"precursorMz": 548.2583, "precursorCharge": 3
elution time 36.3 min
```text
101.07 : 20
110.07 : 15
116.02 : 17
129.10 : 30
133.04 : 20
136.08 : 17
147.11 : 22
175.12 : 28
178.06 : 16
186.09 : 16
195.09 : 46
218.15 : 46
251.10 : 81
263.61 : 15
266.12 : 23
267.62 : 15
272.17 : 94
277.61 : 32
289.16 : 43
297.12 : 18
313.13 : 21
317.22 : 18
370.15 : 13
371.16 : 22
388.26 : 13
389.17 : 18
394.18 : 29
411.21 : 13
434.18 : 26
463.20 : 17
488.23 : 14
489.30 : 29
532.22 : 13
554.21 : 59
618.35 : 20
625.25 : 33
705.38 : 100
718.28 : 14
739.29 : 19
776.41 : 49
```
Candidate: GHAGAC(+57.02)ANQASETAVAK - 99%
Calculated mass: 1641.7529 Da
Mass error: +0.1 ppm
Explained intensity: 62%
Protein: ATP-citrate synthase (ACLY, P53396)
Location: 759-775
Species: Homo sapiens
Observed mass: 1641.753 Da
Residues the ladder does not order: G1-H2, G4-A5
Fragment assignments: 705.38 y7 | 554.21 b6 | 776.41 y8 | 218.15 y2 | 195.09 b2 | 625.25 b7 | 277.61 b6++ | 129.10 y1-H2O | 394.18 b5 | 489.30 y5 | 434.18 b9++ | 266.12 b3 | 147.11 y1 | 313.13 b7++ | 618.35 y6 | 133.04 imm C(cam) | 101.07 imm Q | 739.29 b8 | 389.17 int(ASET) | 317.22 y3 | 186.09 int(AN) | 110.07 imm H | 370.15 b8++ | 388.26 y4

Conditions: The sample was sourced from Homo sapiens. Sample details: strain: primary erythroid progenitor (CFU-E) cells; material: whole cell lysate; clinical group: healthy donor; treatment: unstimulated, growth factor deprived; method: label-free LC-MS/MS, Q Exactive. Acquired with HCD fragmentation.